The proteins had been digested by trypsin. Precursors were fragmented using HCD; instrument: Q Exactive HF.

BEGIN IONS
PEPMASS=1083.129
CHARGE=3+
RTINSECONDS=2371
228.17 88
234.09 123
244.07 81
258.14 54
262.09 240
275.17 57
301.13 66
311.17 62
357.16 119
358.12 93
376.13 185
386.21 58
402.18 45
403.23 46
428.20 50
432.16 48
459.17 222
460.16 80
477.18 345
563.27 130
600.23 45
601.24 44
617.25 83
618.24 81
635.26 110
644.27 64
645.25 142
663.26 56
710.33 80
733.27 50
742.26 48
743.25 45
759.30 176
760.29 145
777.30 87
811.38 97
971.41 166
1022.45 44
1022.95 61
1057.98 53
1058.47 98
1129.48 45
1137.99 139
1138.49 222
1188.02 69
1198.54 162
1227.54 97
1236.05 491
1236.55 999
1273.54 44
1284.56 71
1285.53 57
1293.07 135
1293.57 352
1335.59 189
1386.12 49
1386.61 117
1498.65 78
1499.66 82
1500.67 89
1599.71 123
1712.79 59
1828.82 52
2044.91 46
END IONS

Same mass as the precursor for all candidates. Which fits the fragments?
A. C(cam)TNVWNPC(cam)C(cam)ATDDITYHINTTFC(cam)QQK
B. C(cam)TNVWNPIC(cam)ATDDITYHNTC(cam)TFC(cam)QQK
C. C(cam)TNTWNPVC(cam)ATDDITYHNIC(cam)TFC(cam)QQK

The answer is C(cam)TNTWNPVC(cam)ATDDITYHNIC(cam)TFC(cam)QQK, option C. Matching b and y ions: 7 for A, 8 for B and 21 for C.

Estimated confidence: 99%
Assignments: a2 (234.09); b2-H2O (244.07); y2-NH3 (258.14); b2 (262.09); y2 (275.17); int WN (301.13); int NPV (311.17); int PVC(cam) (357.16); b3-H2O (358.12); b3 (376.13); y3-NH3 (386.21); int NTW (402.18); y3 (403.23); int PVC(cam)A (428.20); b4-H2O (459.17); b4 (477.18); y4 (563.27); a5 (635.26); int PVC(cam)ATD (644.27); b5-H2O (645.25); b5 (663.26); y5 (710.33); b6-H2O (759.30); b6 (777.30); y6 (811.38); y7 (971.41); y16++ (1022.45); y16++ iso1 (1022.95); y18-NH3++ (1129.48); y18++ (1137.99); y18++ iso1 (1138.49); y9 (1198.54); y20-NH3++ (1227.54); y20++ (1236.05); y20++ iso1 (1236.55); y21-NH3++ (1284.56); y21++ (1293.07); y21++ iso1 (1293.57); y10 (1335.59); y22++ (1386.12); y22++ iso1 (1386.61); y11 (1498.65); y11 iso1 (1499.66); y11 iso2 (1500.67); y12 (1599.71); y13 (1712.79)